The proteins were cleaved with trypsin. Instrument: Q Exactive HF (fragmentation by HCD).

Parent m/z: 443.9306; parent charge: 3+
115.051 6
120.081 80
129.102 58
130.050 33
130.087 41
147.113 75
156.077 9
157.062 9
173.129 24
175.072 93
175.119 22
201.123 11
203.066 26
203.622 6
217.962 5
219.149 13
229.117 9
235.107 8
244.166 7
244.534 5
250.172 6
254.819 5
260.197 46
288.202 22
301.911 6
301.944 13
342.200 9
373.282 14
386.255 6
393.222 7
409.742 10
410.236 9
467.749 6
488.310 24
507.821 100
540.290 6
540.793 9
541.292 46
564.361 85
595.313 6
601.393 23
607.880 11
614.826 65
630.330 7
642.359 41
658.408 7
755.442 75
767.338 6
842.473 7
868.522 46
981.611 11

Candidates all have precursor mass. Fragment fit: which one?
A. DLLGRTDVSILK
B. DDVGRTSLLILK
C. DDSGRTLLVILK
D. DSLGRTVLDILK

The answer is D, DSLGRTVLDILK.

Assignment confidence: confident, 99%
Peak identities:
  147.113 y1
  260.197 y2
  373.282 y3
  488.310 y4
  601.393 y5
  507.821 y9^2
  564.361 y10^2
  607.880 y11^2
  203.066 b2
  630.330 b6
  842.473 b8
  129.102 y1-18
  130.087 y1-17
  175.072 a2
  173.129 int(SL-28)
  201.123 int(SL)
  229.117 int(LD)
  342.200 int(LDI)